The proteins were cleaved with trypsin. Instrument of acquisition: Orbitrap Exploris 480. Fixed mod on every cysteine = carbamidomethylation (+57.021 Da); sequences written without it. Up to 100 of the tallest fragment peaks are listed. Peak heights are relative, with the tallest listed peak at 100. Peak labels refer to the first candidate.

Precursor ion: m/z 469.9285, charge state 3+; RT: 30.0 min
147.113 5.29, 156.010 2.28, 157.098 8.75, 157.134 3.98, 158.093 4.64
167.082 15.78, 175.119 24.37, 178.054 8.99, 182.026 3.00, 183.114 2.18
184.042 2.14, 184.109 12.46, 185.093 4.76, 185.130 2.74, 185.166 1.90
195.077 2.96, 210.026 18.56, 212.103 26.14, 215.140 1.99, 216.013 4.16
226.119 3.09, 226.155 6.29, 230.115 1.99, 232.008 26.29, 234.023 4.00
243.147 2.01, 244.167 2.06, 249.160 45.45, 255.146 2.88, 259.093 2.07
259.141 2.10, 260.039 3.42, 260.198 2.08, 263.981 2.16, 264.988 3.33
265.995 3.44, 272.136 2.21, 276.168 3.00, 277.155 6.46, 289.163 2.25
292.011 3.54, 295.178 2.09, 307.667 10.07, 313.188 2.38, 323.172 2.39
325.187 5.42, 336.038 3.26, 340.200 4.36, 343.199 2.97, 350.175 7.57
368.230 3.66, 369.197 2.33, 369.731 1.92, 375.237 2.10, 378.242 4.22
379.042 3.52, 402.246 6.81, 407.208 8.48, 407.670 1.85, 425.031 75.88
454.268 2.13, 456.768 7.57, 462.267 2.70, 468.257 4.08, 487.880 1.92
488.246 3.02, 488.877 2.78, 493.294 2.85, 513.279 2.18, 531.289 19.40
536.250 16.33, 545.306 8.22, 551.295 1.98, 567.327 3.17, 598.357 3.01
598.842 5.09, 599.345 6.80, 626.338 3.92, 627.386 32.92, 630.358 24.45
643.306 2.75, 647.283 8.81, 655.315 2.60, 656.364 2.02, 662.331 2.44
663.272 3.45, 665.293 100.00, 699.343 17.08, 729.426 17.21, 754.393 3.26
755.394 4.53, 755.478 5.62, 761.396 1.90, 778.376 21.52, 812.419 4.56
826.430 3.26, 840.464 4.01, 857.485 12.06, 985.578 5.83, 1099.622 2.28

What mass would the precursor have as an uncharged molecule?
The expression (m/z − 1.00728) × 3 evaluates to 1406.764 Da.

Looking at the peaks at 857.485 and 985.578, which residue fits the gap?
It works out to 128.093, which fits lysine (K) (residue mass 128.095).

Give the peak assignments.
ion	m/z
b2	212.103
y5	630.358
y1	175.119
y4	531.289
y6	729.426
a2	184.109
y7	857.485
y3	402.246
y10++ M+1	599.345
y8	985.578
y10++	598.842
y1-NH3	158.093
internal-PNK	340.200
internal-PNKQ	468.257
y7-NH3	840.464
internal-PNKQV	567.327
b2-NH3	195.077
y8++	493.294
b6-NH3	662.331
y9	1099.622
y2	289.163
y2-NH3	272.136
y4-H2O	513.279
b5	551.295
b7-NH3	761.396

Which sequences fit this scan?
PNPNKQVVELNR (prob. 99%)

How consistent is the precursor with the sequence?
Taking 469.9283 as the calculated m/z, the error equals +0.5 ppm.

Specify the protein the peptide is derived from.
Photosystem II reaction center protein L (psbL, P32974), residues 4 to 15.

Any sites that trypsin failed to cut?
1, namely after K5.

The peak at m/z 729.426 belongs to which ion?
The ion y6 accounts for m/z 729.426: the last 6 residues (VVELNR), charge 1+.